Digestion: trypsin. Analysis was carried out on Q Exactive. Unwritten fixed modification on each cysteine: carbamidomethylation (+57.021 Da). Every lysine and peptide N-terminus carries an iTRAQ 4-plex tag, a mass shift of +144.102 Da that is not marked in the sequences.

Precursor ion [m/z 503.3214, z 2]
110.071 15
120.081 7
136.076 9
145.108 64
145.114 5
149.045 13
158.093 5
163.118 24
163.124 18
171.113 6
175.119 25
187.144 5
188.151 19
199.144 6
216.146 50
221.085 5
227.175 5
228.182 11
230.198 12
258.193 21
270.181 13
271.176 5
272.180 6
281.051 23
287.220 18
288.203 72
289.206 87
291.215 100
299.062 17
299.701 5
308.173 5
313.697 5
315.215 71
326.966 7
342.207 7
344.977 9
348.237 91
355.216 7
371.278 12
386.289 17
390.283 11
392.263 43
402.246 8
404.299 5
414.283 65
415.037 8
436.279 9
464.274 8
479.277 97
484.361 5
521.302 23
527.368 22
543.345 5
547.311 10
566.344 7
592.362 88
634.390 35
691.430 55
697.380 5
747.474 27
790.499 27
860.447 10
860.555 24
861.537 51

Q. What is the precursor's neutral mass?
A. In daltons, 1004.628, from (m/z − 1.00728) × 2.

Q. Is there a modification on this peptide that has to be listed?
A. No.

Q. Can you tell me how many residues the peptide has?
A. Peptide length = 7 residues.

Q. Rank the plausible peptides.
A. AVVLMGK (secure, 99%)

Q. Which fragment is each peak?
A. 145.108: cleaved tag | 188.151: a1 | 199.144: internal VV | 216.146: b1 | 287.220: a2 | 291.215: y1 | 315.215: b2 | 348.237: y2 | 386.289: a3 | 414.283: b3 | 479.277: y3 | 527.368: b4 | 592.362: y4 | 691.430: y5 | 790.499: y6

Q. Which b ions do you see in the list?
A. b1, b2, b3 and b4.

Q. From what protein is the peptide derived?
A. Large ribosomal subunit protein uL10 (Rplp0, P14869), residues 51 to 57.

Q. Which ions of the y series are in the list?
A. y1, y2, y3, y4, y5 and y6.

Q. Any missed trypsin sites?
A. It has none.